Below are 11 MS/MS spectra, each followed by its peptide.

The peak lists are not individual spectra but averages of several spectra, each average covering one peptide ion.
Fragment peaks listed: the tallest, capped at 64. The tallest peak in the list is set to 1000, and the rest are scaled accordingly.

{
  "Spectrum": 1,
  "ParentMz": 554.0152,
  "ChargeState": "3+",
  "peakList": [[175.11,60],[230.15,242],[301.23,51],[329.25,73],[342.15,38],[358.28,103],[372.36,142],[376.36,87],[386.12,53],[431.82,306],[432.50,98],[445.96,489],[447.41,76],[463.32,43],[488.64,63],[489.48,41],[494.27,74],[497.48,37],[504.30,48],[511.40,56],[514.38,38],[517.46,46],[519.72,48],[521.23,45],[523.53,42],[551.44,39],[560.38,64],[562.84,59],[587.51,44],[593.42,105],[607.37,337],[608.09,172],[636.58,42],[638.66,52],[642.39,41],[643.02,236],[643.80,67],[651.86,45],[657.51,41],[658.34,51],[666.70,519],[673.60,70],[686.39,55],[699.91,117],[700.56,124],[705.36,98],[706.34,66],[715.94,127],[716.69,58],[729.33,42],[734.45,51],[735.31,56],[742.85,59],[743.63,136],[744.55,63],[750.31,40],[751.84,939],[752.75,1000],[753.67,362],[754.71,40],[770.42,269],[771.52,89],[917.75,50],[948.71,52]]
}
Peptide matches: {"[TMT6plex]-VGK[TMT6plex]FPLLANSR": "near certain"}
Calculated mass: 1659.0238 Da
Matched peaks:
* 175.11 = y1
* 376.36 = y3
* 447.41 = y4
* 560.38 = y5
* 673.60 = y6
* 770.42 = y7
* 917.75 = y8
* 666.70 = y10^2
* 329.25 = b1
* 372.36 = b3^2
* 445.96 = b4^2
* 607.37 = b7^2
* 643.02 = b8^2
* 699.91 = b9^2
* 358.28 = a2 or y3-H2O
* 743.63 = b3 or b10^2
* 771.52 = y7 M+1

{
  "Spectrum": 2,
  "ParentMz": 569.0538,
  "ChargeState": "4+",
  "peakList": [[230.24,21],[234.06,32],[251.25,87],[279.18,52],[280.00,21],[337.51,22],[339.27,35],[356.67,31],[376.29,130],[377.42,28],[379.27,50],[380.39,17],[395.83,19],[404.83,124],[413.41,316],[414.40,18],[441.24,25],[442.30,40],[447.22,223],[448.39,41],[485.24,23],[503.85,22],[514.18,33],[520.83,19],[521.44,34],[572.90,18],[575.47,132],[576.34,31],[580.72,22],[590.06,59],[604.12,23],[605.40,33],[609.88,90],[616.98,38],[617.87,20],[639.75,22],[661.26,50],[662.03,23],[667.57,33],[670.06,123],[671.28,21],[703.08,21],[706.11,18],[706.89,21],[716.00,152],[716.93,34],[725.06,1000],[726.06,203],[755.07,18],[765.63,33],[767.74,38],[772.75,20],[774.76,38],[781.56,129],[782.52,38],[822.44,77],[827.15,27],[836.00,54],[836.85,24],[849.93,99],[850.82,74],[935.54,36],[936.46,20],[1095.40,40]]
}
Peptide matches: {"[TMT6plex]-VLYC[Carbamidomethyl]GIC[Carbamidomethyl]HTDIHQAK[TMT6plex]": "near certain"}
Calculated mass: 2272.1862 Da; Species: Zea mays
Matched peaks:
* 376.29 = y1
* 447.22 = y2
* 575.47 = y3
* 413.41 = y5^2
* 521.44 = y7^2
* 590.06 = y8^2
* 670.06 = y9^2
* 442.30 = b2
* 605.40 = b3
* 822.44 = b5
* 935.54 = b6
* 1095.40 = b7
* 616.98 = b8^2
* 667.57 = b9^2
* 725.06 = b10^2
* 781.56 = b11^2
* 849.93 = b12^2
* 609.88 = b13^3
* 716.00 = b10-H2O^2
* 377.42 = y1 M+1
* 448.39 = y2 M+1
* 576.34 = y3 M+1
* 936.46 = b6 M+1

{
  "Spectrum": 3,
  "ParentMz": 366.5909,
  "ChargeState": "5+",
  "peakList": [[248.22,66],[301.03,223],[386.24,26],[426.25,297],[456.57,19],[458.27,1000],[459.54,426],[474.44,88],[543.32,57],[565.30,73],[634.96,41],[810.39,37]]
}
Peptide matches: {"[TMT6plex]-LDDRAEAEHHPGPR": "very likely"}
Calculated mass: 1827.9179 Da
Matched peaks:
* 426.25 = y4
* 301.03 = y8^3
* 458.27 = b2
* 565.30 = b8^2

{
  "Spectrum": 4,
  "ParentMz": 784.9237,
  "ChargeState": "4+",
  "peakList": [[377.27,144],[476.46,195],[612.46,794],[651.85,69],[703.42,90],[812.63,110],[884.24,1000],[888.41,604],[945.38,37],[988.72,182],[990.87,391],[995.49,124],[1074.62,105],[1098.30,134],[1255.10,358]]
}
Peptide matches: {"[TMT6plex]-ANSEATLGTYK[TMT6plex]GDAAADTESLHVK[TMT6plex]": "very likely"}
Calculated mass: 3135.6657 Da; Species: Zea mays
Matched peaks:
* 612.46 = y3
* 812.63 = y5
* 1074.62 = b9
* 884.24 = b13^2
* 990.87 = b16^2
* 1098.30 = b18^2
* 888.41 = b22^3
* 945.38 = a8

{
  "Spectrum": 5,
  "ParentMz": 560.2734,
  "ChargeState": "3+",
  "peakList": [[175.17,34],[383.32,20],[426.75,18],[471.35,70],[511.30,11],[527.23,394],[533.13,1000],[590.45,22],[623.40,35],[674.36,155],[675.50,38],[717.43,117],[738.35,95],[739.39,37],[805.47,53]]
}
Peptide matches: {"[TMT6plex]-M[Oxidation]FVDHSQVDAER": "very likely"}
Calculated mass: 1677.7984 Da
Matched peaks:
* 175.17 = y1
* 717.43 = y6
* 471.35 = y8^2
* 623.40 = b3
* 738.35 = b4
* 739.39 = b4 M+1

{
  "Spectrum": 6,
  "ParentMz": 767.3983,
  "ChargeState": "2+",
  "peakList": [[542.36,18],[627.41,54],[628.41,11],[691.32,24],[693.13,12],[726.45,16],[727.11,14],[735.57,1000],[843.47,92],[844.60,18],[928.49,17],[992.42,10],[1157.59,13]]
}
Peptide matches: {"[TMT6plex]-M[Oxidation]QADSTLPAAQR": "very likely"}
Calculated mass: 1532.7820 Da
Matched peaks:
* 542.36 = y5
* 843.47 = y8
* 691.32 = b4
* 844.60 = y8 M+1

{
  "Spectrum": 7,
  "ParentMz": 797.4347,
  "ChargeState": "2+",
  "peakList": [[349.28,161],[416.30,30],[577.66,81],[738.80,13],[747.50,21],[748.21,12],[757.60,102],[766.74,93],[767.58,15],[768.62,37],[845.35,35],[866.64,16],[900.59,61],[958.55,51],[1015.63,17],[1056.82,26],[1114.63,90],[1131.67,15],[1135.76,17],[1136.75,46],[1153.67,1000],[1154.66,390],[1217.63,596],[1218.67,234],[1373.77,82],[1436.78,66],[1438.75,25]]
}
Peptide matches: {"[TMT6plex]-FPGVNTLGVSM[Oxidation]AR": "very likely"}
Calculated mass: 1592.8548 Da
Matched peaks:
* 1217.63 = y12
* 845.35 = b6
* 958.55 = b7
* 1015.63 = b8
* 1114.63 = b9
* 349.28 = a1
* 1218.67 = y12 M+1

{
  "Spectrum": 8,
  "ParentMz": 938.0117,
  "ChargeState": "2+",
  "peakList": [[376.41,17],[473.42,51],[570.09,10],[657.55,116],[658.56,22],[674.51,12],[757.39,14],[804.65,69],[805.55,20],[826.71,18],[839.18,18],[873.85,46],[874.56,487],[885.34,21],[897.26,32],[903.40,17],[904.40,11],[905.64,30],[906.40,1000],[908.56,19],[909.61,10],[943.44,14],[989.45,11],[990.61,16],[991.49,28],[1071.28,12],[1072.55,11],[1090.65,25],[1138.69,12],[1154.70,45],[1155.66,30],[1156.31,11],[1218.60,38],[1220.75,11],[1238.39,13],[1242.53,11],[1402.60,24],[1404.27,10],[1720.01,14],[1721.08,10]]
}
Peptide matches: {"[TMT6plex]-M[Oxidation]M[Oxidation]LTFSVFPSPK[TMT6plex]": "very likely"}
Calculated mass: 1874.0088 Da
Matched peaks:
* 473.42 = y2
* 657.55 = y4
* 804.65 = y5
* 885.34 = b5
* 1218.60 = b8
* 1402.60 = b10
* 658.56 = y4 M+1
* 805.55 = y5 M+1

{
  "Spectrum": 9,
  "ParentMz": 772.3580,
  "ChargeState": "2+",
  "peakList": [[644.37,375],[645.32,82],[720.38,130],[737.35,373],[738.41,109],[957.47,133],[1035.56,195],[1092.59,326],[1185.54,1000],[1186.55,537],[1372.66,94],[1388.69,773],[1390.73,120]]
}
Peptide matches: {"[TMT6plex]-EGGGGGYGGGGGYGGR": "very likely"}
Calculated mass: 1542.7014 Da; Species: Zea mays
Matched peaks:
* 737.35 = y9
* 957.47 = y11
* 1185.54 = y15
* 644.37 = b6
* 1035.56 = b11
* 1092.59 = b12
* 720.38 = y9-NH3
* 645.32 = b6 M+1
* 738.41 = y9 M+1
* 1186.55 = y15 M+1

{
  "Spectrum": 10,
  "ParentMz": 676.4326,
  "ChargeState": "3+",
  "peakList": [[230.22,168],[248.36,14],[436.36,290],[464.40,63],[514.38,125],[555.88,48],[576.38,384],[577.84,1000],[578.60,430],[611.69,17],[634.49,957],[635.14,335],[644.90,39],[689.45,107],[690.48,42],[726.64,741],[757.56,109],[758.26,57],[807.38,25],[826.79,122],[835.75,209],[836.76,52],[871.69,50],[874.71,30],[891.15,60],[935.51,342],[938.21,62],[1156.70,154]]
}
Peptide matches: {"[TMT6plex]-QGVK[TMT6plex]PGELAIISK[TMT6plex]": "near certain"}
Calculated mass: 2026.2759 Da
Matched peaks:
* 576.38 = y3
* 689.45 = y4
* 1156.70 = y9
* 757.56 = y10^2
* 807.38 = y11^2
* 835.75 = y12^2
* 514.38 = b3
* 871.69 = b4
* 436.36 = b4^2
* 577.84 = b7^2
* 634.49 = b8^2
* 726.64 = b10^2
* 826.79 = b12^2 or y12-H2O^2
* 690.48 = y4 M+1

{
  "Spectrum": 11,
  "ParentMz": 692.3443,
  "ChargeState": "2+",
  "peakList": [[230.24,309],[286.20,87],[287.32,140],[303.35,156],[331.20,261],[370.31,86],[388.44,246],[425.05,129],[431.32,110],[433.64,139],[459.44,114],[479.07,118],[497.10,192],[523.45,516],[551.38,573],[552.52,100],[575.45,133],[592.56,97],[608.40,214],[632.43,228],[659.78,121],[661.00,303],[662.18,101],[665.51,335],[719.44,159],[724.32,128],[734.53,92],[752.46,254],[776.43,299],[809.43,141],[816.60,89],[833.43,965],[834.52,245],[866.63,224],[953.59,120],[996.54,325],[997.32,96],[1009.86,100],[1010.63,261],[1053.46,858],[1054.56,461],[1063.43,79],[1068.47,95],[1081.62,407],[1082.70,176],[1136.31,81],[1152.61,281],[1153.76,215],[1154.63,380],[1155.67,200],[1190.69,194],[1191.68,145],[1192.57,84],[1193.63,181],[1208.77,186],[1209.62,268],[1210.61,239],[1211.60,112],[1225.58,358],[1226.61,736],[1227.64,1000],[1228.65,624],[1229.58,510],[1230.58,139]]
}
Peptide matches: {"[TMT6plex]-TGYGGSGGSGAAGR": "near certain"}
Calculated mass: 1382.6741 Da
Matched peaks:
* 431.32 = y5
* 575.45 = y7
* 632.43 = y8
* 719.44 = y9
* 776.43 = y10
* 833.43 = y11
* 996.54 = y12
* 1053.46 = y13
* 331.20 = b1
* 388.44 = b2
* 551.38 = b3
* 608.40 = b4
* 665.51 = b5
* 752.46 = b6
* 809.43 = b7
* 866.63 = b8
* 953.59 = b9
* 1010.63 = b10
* 1081.62 = b11
* 1152.61 = b12
* 1209.62 = b13
* 286.20 = y3-NH3
* 370.31 = b2-H2O
* 734.53 = b6-H2O
* 1063.43 = b11-H2O
* 523.45 = a3
* 303.35 = y3 or a1
* 552.52 = b3 M+1
* 834.52 = y11 M+1
* 1054.56 = y13 M+1
* 1082.70 = b11 M+1
* 1153.76 = b12 M+1
* 1210.61 = b13 M+1

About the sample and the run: Sample organism: Zea mays. Fragmentation mode: CID. The fragment scans are low resolution (about ±0.5 m/z).